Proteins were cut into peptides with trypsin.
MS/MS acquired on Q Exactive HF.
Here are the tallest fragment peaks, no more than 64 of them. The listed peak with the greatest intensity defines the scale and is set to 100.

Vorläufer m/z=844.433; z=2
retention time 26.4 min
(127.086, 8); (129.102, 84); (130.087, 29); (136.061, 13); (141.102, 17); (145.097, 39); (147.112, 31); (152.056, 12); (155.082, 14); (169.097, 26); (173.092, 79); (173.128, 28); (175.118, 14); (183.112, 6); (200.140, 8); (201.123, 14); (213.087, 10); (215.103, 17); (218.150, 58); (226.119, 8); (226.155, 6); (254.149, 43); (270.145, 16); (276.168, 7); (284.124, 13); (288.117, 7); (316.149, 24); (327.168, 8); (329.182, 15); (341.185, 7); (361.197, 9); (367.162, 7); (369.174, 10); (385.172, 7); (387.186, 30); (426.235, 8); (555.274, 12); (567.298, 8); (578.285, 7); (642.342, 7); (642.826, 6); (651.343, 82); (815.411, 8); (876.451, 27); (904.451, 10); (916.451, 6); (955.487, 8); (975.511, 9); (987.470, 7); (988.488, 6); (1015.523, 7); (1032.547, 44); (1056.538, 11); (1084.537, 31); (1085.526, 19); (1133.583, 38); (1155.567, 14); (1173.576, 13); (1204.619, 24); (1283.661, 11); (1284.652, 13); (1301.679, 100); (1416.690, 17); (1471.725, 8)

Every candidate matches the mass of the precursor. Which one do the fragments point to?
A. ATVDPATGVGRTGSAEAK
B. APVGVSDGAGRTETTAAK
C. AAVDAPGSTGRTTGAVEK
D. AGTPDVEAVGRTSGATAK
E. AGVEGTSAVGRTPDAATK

A: ATVDPATGVGRTGSAEAK. Matched b and y ions by option: 14 for A, 3 for B, 2 for C, 3 for D and 1 for E.

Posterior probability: 99%
Fragment ions: 129.102 y1-H2O+; 130.087 y1-NH3+; 141.102 int. PA-CO; 145.097 a2+; 147.112 y1+; 155.082 b2-H2O+; 169.097 int. PA; 173.092 b2+; 200.140 y2-H2O+; 201.123 y2-NH3+; 213.087 int. DP; 215.103 int. VD; 218.150 y2+; 254.149 b3-H2O+; 270.145 int. PAT; 284.124 int. DPA; 288.117 int. SAE; 316.149 int. TVD; 327.168 int. PATG; 329.182 y3-H2O+; 369.174 b4-H2O+; 385.172 int. DPAT; 387.186 b4+; 426.235 int. PATGV; 555.274 b6+; 567.298 y12++; 642.342 y14-H2O++; 642.826 y14-NH3++; 651.343 y14++; 876.451 y9+; 975.511 y10+; 1015.523 y11-NH3+; 1032.547 y11+; 1133.583 y12+; 1204.619 y13+; 1283.661 y14-H2O+; 1284.652 y14-NH3+; 1301.679 y14+; 1416.690 y15+